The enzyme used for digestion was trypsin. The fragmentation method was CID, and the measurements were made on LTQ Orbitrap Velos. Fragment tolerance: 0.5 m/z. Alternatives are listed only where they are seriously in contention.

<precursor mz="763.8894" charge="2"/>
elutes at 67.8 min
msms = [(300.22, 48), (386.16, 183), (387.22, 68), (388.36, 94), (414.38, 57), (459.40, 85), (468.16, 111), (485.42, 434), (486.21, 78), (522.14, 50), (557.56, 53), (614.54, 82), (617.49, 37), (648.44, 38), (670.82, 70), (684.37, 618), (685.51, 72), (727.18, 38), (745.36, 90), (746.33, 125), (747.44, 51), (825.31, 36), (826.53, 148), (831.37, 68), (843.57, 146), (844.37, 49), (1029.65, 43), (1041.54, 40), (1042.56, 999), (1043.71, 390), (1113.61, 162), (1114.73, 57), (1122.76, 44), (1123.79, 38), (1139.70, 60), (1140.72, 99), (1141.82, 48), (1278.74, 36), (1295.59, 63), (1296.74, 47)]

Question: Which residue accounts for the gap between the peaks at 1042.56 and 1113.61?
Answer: The interval measures 71.05 and matches alanine (A), residue mass 71.04.

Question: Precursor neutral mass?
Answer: It comes to 1525.764 Da, via (m/z − 1.00728) × 2.

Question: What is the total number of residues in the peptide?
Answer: Its length is 16 residues.

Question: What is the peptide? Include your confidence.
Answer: DALNAPNFPGAAGVGR (confidence 99%)

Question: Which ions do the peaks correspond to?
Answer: b3 (300.22), a4 (386.16), y4 (388.36), b4 (414.38), y5 (459.40), b5-NH3 (468.16), b5 (485.42), y11 2+ (522.14), y12 2+ (557.56), y13 2+ (614.54), y8 (684.37), y8 13C (685.51), b8-NH3 (826.53), y9 (831.37), b8 (843.57), b8 13C (844.37), y11 (1042.56), y11 13C (1043.71), y12 (1113.61), y12 13C (1114.73), b12-NH3 (1122.76), b12-NH3 13C (1123.79), b12 (1139.70), b14-NH3 (1278.74), b14 (1295.59), b14 13C (1296.74)

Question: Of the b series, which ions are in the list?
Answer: b3, b4, b5, b8, b12 and b14.

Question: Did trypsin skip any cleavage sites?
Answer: No.

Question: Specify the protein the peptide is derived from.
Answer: OmpA domain protein (MXAN_2090, Q1DAK4), residues 130 to 145.